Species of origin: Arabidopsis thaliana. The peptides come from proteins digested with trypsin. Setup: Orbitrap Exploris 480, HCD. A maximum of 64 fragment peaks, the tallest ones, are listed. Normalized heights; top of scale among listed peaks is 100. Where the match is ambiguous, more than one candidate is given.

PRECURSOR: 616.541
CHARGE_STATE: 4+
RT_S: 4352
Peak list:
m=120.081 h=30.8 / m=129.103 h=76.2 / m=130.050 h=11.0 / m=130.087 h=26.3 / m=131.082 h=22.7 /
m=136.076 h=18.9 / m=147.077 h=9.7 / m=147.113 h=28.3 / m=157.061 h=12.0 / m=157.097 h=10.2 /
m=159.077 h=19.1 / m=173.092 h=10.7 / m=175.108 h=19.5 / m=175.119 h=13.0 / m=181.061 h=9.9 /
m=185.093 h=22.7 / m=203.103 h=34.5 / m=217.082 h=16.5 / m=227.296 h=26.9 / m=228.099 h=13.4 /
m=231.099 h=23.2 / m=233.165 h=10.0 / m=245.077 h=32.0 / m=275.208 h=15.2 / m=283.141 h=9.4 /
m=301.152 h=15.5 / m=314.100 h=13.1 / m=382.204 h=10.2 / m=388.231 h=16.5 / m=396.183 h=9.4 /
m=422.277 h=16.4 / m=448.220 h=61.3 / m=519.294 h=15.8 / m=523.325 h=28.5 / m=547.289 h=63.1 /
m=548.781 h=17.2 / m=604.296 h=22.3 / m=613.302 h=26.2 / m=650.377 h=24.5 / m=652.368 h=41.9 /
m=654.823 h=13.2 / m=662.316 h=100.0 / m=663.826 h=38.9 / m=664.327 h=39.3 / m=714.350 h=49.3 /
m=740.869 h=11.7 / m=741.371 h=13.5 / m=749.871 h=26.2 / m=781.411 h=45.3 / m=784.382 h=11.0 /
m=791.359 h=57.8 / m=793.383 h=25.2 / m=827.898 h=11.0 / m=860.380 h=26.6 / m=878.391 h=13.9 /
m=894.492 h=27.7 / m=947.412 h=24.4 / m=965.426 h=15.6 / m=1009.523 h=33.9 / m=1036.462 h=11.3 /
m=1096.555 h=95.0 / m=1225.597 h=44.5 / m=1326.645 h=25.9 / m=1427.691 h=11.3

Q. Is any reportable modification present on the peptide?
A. No modifications to list.

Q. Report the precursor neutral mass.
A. 2462.135 Da = 4 × (m/z − 1.00728).

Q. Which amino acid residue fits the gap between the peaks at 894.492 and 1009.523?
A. gap=115.031; residue=aspartate (D); residue mass=115.027

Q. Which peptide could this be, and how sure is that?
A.
  KGDFVDESSATTESDLEETFKK, 99%

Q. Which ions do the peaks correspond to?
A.
| m/z | ion |
|---|---|
| 147.113 | y_1 |
| 275.208 | y_2 |
| 422.277 | y_3 |
| 523.325 | y_4 |
| 652.368 | y_5 |
| 781.411 | y_6 |
| 894.492 | y_7 |
| 1009.523 | y_8 |
| 1096.555 | y_9 |
| 548.781 | y_9(2+) |
| 1225.597 | y_10 |
| 613.302 | y_10(2+) |
| 1326.645 | y_11 |
| 663.826 | y_11(2+) |
| 1427.691 | y_12 |
| 714.350 | y_12(2+) |
| 749.871 | y_13(2+) |
| 793.383 | y_14(2+) |
| 301.152 | b_3 |
| 448.220 | b_4 |
| 547.289 | b_5 |
| 662.316 | b_6 |
| 791.359 | b_7 |
| 396.183 | b_7(2+) |
| 878.391 | b_8 |
| 965.426 | b_9 |
| 1036.462 | b_10 |
| 129.103 | y_1-H2O |
| 130.087 | y_1-NH3 |
| 382.204 | y_6-H2O(2+) |
| 604.296 | y_10-H2O(2+) |
| 654.823 | y_11-H2O(2+) |
| 740.869 | y_13-H2O(2+) |
| 784.382 | y_14-H2O(2+) |
| 827.898 | y_15-H2O(2+) |
| 283.141 | b_3-H2O |
| 860.380 | b_8-H2O |
| 947.412 | b_9-H2O |
| 519.294 | a_5 |
| 131.082 | int SA-CO |
| 159.077 | int SA |
| 173.092 | int AT |
| 175.108 | int TT-CO |
| 185.093 | int TT-H2O |
| 203.103 | int TT |
| 217.082 | int ES |
| 231.099 | int TE |
| 245.077 | int DE |
| 120.081 | imm. F |
| 664.327 | y_11(2+)+i |
| 741.371 | y_13-H2O(2+)+i |

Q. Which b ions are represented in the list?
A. b3, b4, b5, b6, b7, b8, b9 and b10.

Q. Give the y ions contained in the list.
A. y1, y2, y3, y4, y5, y6, y7, y8, y9, y10, y11, y12, y13 and y14.

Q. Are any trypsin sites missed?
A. 2: after K1 and K21.